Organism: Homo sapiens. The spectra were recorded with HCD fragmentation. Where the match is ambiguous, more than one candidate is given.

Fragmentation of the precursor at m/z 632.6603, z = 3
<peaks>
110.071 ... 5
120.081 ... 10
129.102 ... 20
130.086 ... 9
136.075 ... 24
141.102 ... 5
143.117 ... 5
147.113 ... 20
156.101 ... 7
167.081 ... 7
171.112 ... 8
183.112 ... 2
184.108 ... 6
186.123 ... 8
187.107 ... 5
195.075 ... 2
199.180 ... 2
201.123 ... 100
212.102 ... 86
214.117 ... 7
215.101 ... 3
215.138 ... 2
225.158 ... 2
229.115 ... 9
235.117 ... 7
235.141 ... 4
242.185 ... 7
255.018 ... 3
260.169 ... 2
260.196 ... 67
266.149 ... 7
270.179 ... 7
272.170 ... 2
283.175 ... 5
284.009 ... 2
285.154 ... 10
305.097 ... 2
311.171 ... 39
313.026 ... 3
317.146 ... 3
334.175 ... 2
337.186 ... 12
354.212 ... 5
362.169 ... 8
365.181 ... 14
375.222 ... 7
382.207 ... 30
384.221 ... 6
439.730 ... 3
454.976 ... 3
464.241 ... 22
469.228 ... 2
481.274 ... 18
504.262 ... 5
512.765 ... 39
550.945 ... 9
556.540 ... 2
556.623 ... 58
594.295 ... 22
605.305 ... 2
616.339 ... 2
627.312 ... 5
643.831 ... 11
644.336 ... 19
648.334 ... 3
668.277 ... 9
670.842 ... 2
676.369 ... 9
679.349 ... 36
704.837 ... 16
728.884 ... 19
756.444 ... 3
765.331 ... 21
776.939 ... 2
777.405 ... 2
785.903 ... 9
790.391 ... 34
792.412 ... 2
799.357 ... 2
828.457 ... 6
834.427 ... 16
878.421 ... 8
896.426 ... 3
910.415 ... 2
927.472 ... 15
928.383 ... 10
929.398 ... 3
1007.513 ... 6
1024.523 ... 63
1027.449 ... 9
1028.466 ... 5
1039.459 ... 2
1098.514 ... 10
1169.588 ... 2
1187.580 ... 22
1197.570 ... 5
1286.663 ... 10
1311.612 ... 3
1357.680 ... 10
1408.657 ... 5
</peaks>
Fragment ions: 147.113 = y1 +K | 260.196 = y2 +L | 375.222 = y3 +D | 676.369 = y6 +GMI | 927.472 = y8 +HN | 464.241 = y8++ | 1024.523 = y9 +P | 512.765 = y9++ | 1187.580 = y10 +Y | 594.295 = y10++ | 1286.663 = y11 +V | 643.831 = y11++ | 1357.680 = y12 +A | 679.349 = y12++ | 728.884 = y13++ +V | 785.903 = y14++ +N | 834.427 = y15++ +P | 556.623 = y15+++ | 229.115 = b2 +DI | 1408.657 = b13 | 704.837 = b13++ | 129.102 = y1-H2O | 130.086 = y1-NH3 | 242.185 = y2-H2O | 1169.588 = y10-H2O | 670.842 = y12-NH3++ | 201.123 = a2 | 143.117 = int VA-CO | 171.112 = int VA | 184.108 = int PN-CO | 186.123 = int NV-CO | 212.102 = int PN | 214.117 = int NV | 235.117 = int PH | 270.179 = int VAV | 285.154 = int NVA | 311.171 = int PNV | 334.175 = int AVY | 382.207 = int PNVA | 384.221 = int NVAV | 481.274 = int PNVAV | 644.336 = int PNVAVY | 110.071 = imm. H | 136.075 = imm. Y
Ranking:
1. DIPNVAVYPHNGMIDLK - 0.99
Molecular formula: C85H134N22O25S | Calculated monoisotopic mass: 1894.9611 Da | Error: -1.1 ppm | Bond coverage: 13 of 16 | From protein: Sodium/potassium-transporting ATPase subunit beta-3 (ATP1B3, P54709) | Taxon: Homo sapiens | Observed mass: 1894.959 Da | Order not fixed by the main ion series: D1-I2, H10-N11, G12-M13